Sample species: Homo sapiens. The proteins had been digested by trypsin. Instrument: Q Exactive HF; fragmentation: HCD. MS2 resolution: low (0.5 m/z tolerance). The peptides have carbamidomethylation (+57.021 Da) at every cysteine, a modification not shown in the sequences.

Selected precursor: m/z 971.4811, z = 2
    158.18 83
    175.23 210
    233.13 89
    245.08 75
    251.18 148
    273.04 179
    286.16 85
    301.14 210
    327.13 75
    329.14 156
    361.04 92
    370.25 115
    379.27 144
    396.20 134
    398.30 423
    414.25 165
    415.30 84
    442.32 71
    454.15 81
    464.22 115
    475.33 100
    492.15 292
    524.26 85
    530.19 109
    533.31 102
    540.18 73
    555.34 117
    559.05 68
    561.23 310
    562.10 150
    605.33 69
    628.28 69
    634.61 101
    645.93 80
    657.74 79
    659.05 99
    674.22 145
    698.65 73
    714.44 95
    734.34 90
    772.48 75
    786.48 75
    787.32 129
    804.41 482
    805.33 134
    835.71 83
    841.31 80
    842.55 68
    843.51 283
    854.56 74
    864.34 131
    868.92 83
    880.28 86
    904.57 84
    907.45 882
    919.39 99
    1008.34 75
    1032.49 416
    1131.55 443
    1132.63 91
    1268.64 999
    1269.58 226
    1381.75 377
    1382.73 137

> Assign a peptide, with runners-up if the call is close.
PYHYIHVLDQNSNVSR
Match probability: 99%

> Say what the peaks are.
y11 = 1268.64; y7 = 804.41; y10 = 1131.55; b3 = 398.30; y9 = 1032.49; y12 = 1381.75; b4 = 561.23; y11 isotope = 1269.58; y1 = 175.23; b4 isotope = 562.10; b5 = 674.22; y12 isotope = 1382.73; y7 isotope = 805.33; y7-NH3 = 787.32; a3 = 370.25; a4 = 533.31; y4 = 475.33; y8 = 919.39; y10 isotope = 1132.63; b12 2+ = 734.34; a2 = 233.13; y1-NH3 = 158.18; y2-NH3 = 245.08; y7-H2O = 786.48